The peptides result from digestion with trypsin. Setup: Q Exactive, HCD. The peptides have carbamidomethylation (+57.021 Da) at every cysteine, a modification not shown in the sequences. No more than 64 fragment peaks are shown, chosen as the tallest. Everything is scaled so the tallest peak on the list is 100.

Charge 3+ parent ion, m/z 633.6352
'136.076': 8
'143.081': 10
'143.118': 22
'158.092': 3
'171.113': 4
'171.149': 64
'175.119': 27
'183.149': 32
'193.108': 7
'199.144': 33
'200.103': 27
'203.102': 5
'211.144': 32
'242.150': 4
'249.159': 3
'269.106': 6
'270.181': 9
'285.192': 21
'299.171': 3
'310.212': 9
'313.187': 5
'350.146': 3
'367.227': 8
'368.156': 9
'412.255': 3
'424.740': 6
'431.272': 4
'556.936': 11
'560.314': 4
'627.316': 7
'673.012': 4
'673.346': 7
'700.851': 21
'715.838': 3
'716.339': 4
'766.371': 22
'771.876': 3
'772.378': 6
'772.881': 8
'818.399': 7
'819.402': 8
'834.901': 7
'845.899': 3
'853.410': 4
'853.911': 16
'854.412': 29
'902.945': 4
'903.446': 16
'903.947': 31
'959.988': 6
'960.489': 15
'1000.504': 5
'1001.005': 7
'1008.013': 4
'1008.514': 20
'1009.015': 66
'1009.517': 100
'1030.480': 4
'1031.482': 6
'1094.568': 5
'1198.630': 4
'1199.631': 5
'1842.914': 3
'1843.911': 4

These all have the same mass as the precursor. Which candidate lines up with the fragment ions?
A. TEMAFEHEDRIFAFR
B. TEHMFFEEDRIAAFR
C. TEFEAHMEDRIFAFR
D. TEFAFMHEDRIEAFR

B, which is TEHMFFEEDRIAAFR.

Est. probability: 0.99
Assignments: {"y1": 175.119, "y12^2": 766.371, "y11^2": 700.851, "y8-NH3": 960.489, "y13^3": 556.936, "b3": 368.156, "y6^2": 367.227, "y10^2": 627.316, "y13^2": 834.901, "y7^2": 424.740, "a2": 203.102, "y5-NH3": 560.314, "y1-NH3": 158.092, "b3-H2O": 350.146}
Likely co-fragmented peptide: VVAAGIPLVYINREPDEEEQKR [z=4] - b2 199.144, b3 270.181, y3 431.272, y6 818.399, y8 1030.480